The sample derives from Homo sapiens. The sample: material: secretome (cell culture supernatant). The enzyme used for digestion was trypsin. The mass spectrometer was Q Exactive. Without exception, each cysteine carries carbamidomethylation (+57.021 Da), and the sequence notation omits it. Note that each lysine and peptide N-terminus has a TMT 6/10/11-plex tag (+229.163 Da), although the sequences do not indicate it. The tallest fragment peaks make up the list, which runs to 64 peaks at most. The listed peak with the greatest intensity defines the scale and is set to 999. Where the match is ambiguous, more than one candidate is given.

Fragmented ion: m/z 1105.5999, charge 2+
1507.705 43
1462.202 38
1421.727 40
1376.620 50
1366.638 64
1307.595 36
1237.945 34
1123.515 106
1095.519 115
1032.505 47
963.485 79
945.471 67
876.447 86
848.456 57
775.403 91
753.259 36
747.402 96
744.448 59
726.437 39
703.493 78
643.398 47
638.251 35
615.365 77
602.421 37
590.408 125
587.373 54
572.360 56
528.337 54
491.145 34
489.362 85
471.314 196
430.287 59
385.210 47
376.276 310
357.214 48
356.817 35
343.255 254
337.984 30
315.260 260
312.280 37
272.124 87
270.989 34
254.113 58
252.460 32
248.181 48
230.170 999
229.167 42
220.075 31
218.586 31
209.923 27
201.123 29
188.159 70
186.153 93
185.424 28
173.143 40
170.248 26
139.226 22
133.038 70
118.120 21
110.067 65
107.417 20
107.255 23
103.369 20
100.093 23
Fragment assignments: whole tag = 230.170, internal PSS-H2O = 254.113, internal PSS = 272.124, a1+ = 315.260, b1+ = 343.255, y1+ = 376.276, internal PSSI = 385.210, b2+ = 471.314, y2+ = 489.362, b3+ = 528.337, a4+ = 587.373, y3+ = 590.408, b4+ = 615.365, y4+ = 703.493, a5+ = 747.402, b5+ = 775.403, a6+ = 848.456, b6+ = 876.447, b7-H2O+ = 945.471, b7+ = 963.485, a8+ = 1095.519, b8+ = 1123.515, b10+ = 1307.595, b11-H2O+ = 1376.620, b12+ = 1507.705
Peptide: LQGSCTSCPSSIITLK (confidence 99%)
Calculated mass: 2209.1852 Da
Mass error: +0.0 ppm
Cleavages seen: 13 of 15
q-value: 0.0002
Protein: NFU1 iron-sulfur cluster scaffold homolog, mitochondrial (NFU1, Q9UMS0)
Position in protein: 206-221
Protein's organism: Homo sapiens
Order not shown by the fragments: P9-S10, S11-I12